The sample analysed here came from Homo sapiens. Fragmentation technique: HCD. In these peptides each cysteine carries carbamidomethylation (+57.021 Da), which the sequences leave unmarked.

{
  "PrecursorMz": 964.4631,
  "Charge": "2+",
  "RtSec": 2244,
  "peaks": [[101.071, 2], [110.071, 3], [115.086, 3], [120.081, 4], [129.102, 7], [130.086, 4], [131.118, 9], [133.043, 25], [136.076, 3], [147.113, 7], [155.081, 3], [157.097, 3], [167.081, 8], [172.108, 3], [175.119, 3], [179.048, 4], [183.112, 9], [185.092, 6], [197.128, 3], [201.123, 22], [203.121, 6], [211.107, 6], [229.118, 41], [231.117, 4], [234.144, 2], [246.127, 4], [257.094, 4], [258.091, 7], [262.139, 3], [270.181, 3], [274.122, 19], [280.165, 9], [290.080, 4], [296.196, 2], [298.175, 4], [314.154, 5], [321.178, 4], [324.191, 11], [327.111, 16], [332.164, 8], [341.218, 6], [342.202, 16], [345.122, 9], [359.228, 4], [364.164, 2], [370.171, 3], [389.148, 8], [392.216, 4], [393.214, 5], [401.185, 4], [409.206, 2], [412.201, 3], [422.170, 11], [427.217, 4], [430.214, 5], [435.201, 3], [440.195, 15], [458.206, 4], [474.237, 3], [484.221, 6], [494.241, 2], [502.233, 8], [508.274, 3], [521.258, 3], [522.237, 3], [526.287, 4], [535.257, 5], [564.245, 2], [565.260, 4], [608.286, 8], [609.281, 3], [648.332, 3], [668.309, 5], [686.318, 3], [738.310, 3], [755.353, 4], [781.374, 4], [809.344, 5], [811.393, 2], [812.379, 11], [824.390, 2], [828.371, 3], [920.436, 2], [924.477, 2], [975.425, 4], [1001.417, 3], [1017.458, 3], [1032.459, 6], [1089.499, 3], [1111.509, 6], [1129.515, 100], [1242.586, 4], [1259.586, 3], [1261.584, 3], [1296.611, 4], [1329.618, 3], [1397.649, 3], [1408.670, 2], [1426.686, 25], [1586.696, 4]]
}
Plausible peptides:
* EVICPSIPGYGFSEASSK (secure, 99%)
Mods: only the fixed ones | Elemental formula: C85H130N20O29S | Monoisotopic mass: 1926.9033 Da | Intensity explained: 67% | Cleavages seen: 15 of 17 | Protein: Epoxide hydrolase 1 (EPHX1, P07099)
Fragment assignments: 1129.52: y11 | 229.12: b2 | 133.04: imm C(cam) | 1426.69: y14 | 201.12: a2 | 274.12: int(IC) | 327.11: int(CPS-H2O) | 342.20: b3 | 324.19: b3-H2O | 812.38: y8 | 345.12: int(CPS) | 280.17: int(PSI-H2O) | 167.08: int(PS-H2O) | 502.23: b4 | 608.29: y6 | 147.11: y1 | 129.10: y1-H2O | 258.09: int(CP) | 1032.46: y10 | 185.09: int(PS) | 484.22: b4-H2O | 1111.51: y11-H2O | 211.11: b2-H2O | 668.31: b6-H2O | 565.26: y11^2 | 298.18: int(PSI) | 130.09: y1-NH3 | 321.18: y3 | 458.21: int(ICPS) | 755.35: y7 | 120.08: imm F | 246.13: int(IC-CO) | 392.22: y4 | 1586.70: y15 | 1242.59: y12 | 522.24: int(PGYGF) | 686.32: b6 | 521.26: y5 | 1329.62: y13 | 157.10: int(PS-CO) | 136.08: imm Y | 155.08: int(PG) | 474.24: a4 | 1408.67: y14-H2O | 234.14: y2